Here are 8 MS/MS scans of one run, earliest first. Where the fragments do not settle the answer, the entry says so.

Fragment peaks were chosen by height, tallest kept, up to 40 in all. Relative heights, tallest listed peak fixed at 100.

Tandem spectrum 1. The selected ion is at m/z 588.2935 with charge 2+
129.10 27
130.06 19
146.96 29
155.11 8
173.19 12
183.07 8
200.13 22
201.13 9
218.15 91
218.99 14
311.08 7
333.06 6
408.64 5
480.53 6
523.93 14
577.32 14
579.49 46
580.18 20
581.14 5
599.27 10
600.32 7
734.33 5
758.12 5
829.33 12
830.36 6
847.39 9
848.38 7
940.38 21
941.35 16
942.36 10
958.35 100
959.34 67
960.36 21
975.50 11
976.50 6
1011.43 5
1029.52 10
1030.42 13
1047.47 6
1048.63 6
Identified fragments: y1-H2O+ (129.10), a2+ (173.19), b2-H2O+ (183.07), y2-H2O+ (200.13), y2+ (218.15), b3-H2O+ (311.08), y3+ (333.06), y9++ (523.93), y5+ (577.32), prec-H2O++ (579.49), b5+ (599.27), y7+ (847.39), b8-H2O+ (940.38), b8-H2O+ 13C (941.35), b8+ (958.35), b8+ 13C (959.34), y8+ (975.50), y8+ 13C (976.50), b9-H2O+ (1011.43), b9+ (1029.52)
First choice: EAQNRPFDAK
Est. probability: 99%
Modified residues: none | Intensity explained: 70% | Bonds covered: 7 of 9 | Protein: Myosin-2 (MYH2, Q9UKX2) | Observed mass: 1174.572 Da

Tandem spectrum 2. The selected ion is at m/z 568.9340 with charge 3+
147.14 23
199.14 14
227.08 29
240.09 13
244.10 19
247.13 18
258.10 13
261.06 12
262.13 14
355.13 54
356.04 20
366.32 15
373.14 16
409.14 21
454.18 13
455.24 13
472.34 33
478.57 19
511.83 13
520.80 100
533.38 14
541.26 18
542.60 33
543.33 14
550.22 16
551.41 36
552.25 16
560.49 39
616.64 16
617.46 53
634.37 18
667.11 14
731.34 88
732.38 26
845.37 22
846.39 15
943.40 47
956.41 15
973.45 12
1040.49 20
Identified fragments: y1+ (147.14), b2-H2O+ (227.08), y2-H2O+ (244.10), y2+ (262.13), b3-H2O+ (355.13), y6++ (366.32), b3+ (373.14), y3+ (409.14), b4-H2O+ (454.18), b4+ (472.34), y10++ (617.46), y5+ (634.37), y11++ (667.11), y6+ (731.34), y7+ (845.37), b8-H2O+ or y8-NH3+ (956.41), y8+ (973.45)
First choice: EDQVMQ(+0.98)QNPPKFDK
Est. probability: 50%
Competing matches: EDQVMQQN(+0.98)PPKFDK (prob. 30%); EDQVMQQ(+0.98)NPPKFDK (prob. 15%)
Same sequence; the site is what is uncertain.
Protein: Myosin-7 (MYH7, P12883) | Observed mass: 1703.780 Da

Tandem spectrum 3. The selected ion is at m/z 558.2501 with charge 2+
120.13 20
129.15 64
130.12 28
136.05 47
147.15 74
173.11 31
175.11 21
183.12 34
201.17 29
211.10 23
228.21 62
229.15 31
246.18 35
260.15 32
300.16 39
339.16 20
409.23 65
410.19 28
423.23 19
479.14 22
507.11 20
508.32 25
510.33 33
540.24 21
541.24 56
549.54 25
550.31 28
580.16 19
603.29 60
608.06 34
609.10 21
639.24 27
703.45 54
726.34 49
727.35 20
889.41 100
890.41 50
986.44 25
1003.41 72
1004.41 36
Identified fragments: y1-H2O+ (129.15), imm Y (136.05), y1+ (147.15), y2-H2O+ (228.21), y2+ (246.18), y3+ (409.23), b4+ (479.14), y4+ (508.32), prec-H2O++ (549.54), a5+ (580.16), b5+ (608.06)
First choice: TPC(+47.98)EEVYVK
Est. probability: 85%
Modified residues: trioxidation on C3 | Intensity explained: 32% | Bonds covered: 5 of 8 | Protein: Filamin-C (FLNC, Q14315) | Observed mass: 1114.486 Da

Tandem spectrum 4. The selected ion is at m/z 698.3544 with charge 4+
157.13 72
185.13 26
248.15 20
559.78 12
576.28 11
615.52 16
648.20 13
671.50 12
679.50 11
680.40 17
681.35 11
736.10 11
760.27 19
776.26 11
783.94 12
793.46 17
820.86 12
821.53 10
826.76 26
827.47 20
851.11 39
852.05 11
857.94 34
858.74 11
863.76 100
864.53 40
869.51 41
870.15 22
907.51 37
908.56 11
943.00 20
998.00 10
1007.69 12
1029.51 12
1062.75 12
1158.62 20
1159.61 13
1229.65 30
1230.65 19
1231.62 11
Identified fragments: a2+ (157.13), b2+ (185.13), y2+ (248.15), y5+ (576.28), y11++ (615.52), y12++ (679.50), y13++ (736.10), y20+++ or b7-H2O+ (760.27), y21+++ (783.94), y14++ (793.46), y22+++ (826.76), y15++ (851.11), y23+++ (869.51), y16++ (907.51), y17++ (943.00), y18-H2O++ (998.00), y9+ (1029.51), y10+ (1158.62), y10+ 13C (1159.61), y11+ (1229.65), y11+ 13C (1230.65)
First choice: ALQEAHQQALDDLQAEED(-18.01)KVNTLTK
Est. probability: 50%
Competing matches: ALQEAHQQALDDLQAEE(-18.01)DKVNTLTK (prob. 20%); ALQEAHQQALDDLQAE(-18.01)EDKVNTLTK (prob. 10%); ALQEAHQQALDDLQAEEDKVNT(-18.01)LTK (prob. 5%)
Same sequence; the site is what is uncertain.
Protein: Myosin-7 (MYH7, P12883) | Observed mass: 2789.388 Da

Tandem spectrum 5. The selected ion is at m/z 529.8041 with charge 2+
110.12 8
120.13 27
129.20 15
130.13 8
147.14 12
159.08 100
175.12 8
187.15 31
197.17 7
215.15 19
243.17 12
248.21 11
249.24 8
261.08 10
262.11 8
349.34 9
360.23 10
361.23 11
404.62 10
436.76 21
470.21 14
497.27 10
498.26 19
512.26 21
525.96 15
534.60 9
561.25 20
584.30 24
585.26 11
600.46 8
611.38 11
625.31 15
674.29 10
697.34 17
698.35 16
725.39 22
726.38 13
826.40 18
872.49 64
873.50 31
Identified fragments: imm H (110.12), imm F (120.13), y1+ (147.14), a2+ (159.08), b2+ (187.15), y2+ (248.21), y3+ (361.23), y7++ (436.76), y4+ (498.26), b5+ (561.25), y5+ (611.38), y6+ (725.39), y6+ 13C (726.38), y7+ (872.49), y7+ 13C (873.50)
First choice: SVFNLHITK
Est. probability: 99%
Modified residues: none | Intensity explained: 56% | Bonds covered: 7 of 8 | Protein: Titin (TTN, Q8WZ42) | Observed mass: 1057.594 Da

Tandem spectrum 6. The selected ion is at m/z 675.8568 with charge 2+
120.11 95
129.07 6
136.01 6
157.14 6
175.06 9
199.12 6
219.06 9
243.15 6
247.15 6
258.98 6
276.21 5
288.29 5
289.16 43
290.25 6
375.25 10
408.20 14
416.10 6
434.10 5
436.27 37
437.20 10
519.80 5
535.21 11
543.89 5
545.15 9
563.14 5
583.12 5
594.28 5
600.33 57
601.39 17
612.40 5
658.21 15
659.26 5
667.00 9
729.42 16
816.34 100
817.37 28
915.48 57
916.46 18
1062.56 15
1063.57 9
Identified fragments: imm F (120.11), y1-H2O+ (157.14), y1+ (175.06), y2+ (288.29), b2+ (289.16), y3+ (375.25), a3+ (408.20), b3+ (436.27), b3+ 13C (437.20), b4+ (535.21), a5+ (594.28), y5+ (600.33), y5+ 13C (601.39), prec-H2O++ (667.00), y6+ (729.42), y7+ (816.34), y7+ 13C (817.37), y8+ (915.48), y8+ 13C (916.46), y9+ (1062.56)
First choice: (+27.99)-LFFVSEPQSIR
Est. probability: 85%
Modified residues: formylation on the N-terminus | Intensity explained: 81% | Bonds covered: 8 of 10 | Protein: Titin (TTN, Q8WZ42) | Observed mass: 1349.699 Da

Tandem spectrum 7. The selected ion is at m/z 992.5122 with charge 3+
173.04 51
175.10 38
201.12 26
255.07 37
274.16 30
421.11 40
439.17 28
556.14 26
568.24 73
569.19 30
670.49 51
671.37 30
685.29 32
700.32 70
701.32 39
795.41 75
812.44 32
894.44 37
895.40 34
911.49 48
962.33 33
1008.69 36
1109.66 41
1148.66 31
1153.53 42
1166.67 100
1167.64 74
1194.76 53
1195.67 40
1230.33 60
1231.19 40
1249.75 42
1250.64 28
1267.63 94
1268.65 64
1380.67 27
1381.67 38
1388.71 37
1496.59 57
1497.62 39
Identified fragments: b2+ (255.07), y5++ (274.16), b4-H2O+ (421.11), b4+ (439.17), b6+ (685.29), y7+ (795.41), y8+ (894.44), y9+ (1008.69), y10+ (1109.66), b10+ (1153.53), y11+ (1166.67), y11+ 13C (1167.64), y12+ (1267.63), y12+ 13C (1268.65), y13+ (1380.67), b12+ (1381.67), b13+ (1496.59), b13+ 13C (1497.62)
First choice: (+27.99)-EPPSFVQKPDPMDVLTGTNVTFTSIVK
Est. probability: 75%
Observed mass: 2974.515 Da

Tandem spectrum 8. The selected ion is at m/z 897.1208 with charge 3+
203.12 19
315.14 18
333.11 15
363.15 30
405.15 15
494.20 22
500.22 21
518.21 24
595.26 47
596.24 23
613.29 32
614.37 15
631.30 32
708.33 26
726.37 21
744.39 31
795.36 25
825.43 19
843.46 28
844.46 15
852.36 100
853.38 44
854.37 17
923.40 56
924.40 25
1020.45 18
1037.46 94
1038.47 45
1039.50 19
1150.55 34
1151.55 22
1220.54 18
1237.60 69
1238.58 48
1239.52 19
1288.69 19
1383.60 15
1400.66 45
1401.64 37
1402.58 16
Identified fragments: b2+ (203.12), y3+ (363.15), b4+ (405.15), y4+ (494.20), b5-H2O+ (500.22), b5+ (518.21), y5+ (595.26), y5+ 13C (596.24), b6-H2O+ (613.29), b6-H2O+ 13C (614.37), b6+ (631.30), y6+ (708.33), b13++ or b7-H2O+ (726.37), b7+ (744.39), y7+ (795.36), b8-H2O+ (825.43), b8+ (843.46), b8+ 13C (844.46), y8+ (852.36), y8+ 13C (853.38), y9+ (923.40), y9+ 13C (924.40), y10-NH3+ or y19-H2O++ (1020.45), y10+ (1037.46), y10+ 13C (1038.47), y11+ (1150.55), y11+ 13C (1151.55), y12-NH3+ (1220.54), y12+ (1237.60), y12+ 13C (1238.58), b12+ (1288.69), y13-NH3+ (1383.60), y13+ (1400.66), y13+ 13C (1401.64)
First choice: TTSDLLLVMSNLYSLNAGSLTMSEK via the M+1 peak
Est. probability: 85%
Modified residues: none | Intensity explained: 92% | Bonds covered: 17 of 24 | Protein: UTP--glucose-1-phosphate uridylyltransferase (UGP2, Q16851) | Observed mass: 2688.341 Da (M+1 peak)

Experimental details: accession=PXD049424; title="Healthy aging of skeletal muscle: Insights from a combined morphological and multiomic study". Source species: Homo sapiens. Experimental condition: material: skeletal muscle biopsy; clinical group: healthy (no neuromuscular disorder); extract: whole tissue protein lysate, tryptic digest. The proteins underwent trypsin digestion. Fragmentation by HCD; spectra measured on Orbitrap Fusion Lumos. Expect fragment mass errors of up to 0.5 m/z.